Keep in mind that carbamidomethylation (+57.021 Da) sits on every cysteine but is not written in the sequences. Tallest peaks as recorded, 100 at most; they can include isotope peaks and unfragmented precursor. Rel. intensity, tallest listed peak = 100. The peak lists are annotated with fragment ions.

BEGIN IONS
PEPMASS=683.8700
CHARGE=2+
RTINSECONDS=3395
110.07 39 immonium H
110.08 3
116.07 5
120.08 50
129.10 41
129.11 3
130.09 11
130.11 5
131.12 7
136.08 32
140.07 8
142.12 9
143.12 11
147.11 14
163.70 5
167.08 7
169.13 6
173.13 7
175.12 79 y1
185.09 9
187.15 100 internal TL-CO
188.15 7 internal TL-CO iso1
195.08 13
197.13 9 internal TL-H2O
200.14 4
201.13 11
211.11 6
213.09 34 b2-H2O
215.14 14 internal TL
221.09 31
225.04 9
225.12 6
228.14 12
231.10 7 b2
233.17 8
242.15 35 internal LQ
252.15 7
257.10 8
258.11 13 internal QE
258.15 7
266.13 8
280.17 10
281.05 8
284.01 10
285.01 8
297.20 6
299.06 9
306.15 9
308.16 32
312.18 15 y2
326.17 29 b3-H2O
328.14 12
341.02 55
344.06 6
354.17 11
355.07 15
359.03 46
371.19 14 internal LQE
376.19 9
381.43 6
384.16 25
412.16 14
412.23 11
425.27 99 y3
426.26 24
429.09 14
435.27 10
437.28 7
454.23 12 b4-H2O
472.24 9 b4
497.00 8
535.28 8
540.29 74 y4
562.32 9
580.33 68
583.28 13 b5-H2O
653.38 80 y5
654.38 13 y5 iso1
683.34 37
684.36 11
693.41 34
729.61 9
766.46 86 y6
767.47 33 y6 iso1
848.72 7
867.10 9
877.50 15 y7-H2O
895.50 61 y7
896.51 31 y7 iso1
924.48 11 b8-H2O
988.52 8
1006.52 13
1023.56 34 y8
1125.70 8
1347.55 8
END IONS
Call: ETLQELLDLHR
Confidence: probable, 90%
Elemental formula: C59H99N17O20
Error: +0.2 ppm
Order not fixed by the main ion series: E1-T2

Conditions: Sample from Homo sapiens. The experiment used HCD for fragmentation.